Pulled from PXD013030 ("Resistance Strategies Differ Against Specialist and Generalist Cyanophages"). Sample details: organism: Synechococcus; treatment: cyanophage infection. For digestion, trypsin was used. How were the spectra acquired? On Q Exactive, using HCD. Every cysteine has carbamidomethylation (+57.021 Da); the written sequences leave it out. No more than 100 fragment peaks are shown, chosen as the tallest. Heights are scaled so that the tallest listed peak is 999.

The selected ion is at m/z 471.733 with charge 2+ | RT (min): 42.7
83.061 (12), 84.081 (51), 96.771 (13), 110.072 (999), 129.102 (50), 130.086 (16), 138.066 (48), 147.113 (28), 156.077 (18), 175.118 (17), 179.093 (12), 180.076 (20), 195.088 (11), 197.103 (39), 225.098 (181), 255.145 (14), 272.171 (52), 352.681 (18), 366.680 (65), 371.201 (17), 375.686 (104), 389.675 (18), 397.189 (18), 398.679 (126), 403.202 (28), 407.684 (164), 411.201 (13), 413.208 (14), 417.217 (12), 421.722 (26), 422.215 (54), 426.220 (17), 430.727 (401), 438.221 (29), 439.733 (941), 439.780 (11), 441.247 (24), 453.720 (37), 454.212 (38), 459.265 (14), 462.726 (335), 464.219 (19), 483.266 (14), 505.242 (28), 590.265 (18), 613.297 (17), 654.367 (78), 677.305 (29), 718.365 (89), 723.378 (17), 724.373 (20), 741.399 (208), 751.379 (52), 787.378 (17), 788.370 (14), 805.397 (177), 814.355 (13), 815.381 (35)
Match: HSGRPGGM(+15.99)K (98%)
Mods: oxidation on M8 | Formula: C37H63N15O12S | Intensity explained: 70% | Backbone bonds with an ion: 4 of 8 | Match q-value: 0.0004 | Neutral mass: 941.451 Da | Order taken from the database: G3-R4, P5-M8
Peak labels:
- 84.081: immonium K-NH3
- 110.072: immonium H
- 129.102: y1-H2O
- 130.086: y1-NH3
- 147.113: y1
- 197.103: a2
- 225.098: b2
- 371.201: y8-CH4SO 2+
- 389.675: b8-H2O 2+
- 398.679: b8 2+
- 403.202: y8 2+
- 438.221: b4
- 439.733: p-CH4SO 2+
- 441.247: y5-CH4SO
- 462.726: p-H2O 2+
- 505.242: y5
- 654.367: y7-CH4SO
- 718.365: y7
- 741.399: y8-CH4SO
- 788.370: y8-NH3
- 805.397: y8